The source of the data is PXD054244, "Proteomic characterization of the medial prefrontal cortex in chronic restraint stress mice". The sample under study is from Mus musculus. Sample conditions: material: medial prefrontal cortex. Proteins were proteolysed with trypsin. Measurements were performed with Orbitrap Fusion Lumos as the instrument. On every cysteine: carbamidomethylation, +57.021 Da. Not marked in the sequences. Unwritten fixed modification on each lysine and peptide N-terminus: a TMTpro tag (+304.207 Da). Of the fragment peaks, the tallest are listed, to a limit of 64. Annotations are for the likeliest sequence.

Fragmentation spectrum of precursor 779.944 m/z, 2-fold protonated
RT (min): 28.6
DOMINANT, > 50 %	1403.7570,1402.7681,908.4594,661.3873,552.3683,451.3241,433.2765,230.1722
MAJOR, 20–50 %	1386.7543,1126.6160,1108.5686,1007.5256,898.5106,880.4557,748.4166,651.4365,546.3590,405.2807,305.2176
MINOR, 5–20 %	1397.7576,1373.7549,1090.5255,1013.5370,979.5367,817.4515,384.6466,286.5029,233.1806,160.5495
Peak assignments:
m/z 451.3241: y1
m/z 552.3683: y2
m/z 651.4365: y3
m/z 898.5106: y5
m/z 1013.5370: y6
m/z 1126.6160: y7
m/z 433.2765: b1
m/z 546.3590: b2
m/z 661.3873: b3
m/z 748.4166: b4
m/z 908.4594: b5
m/z 1007.5256: b6
m/z 1108.5686: b7
m/z 405.2807: a1
m/z 880.4557: a5
m/z 305.2176: cleaved tag
Putative peptide: QLDSCVTK, probability 99%
Modifications: only the fixed ones
Monoisotopic mass: 1557.8682 Da
Matched intensity: 66%
From protein: Protein FAM136A (Fam136a, Q9CR98)
Protein positions: 106-113
Residues whose order the peaks leave open: none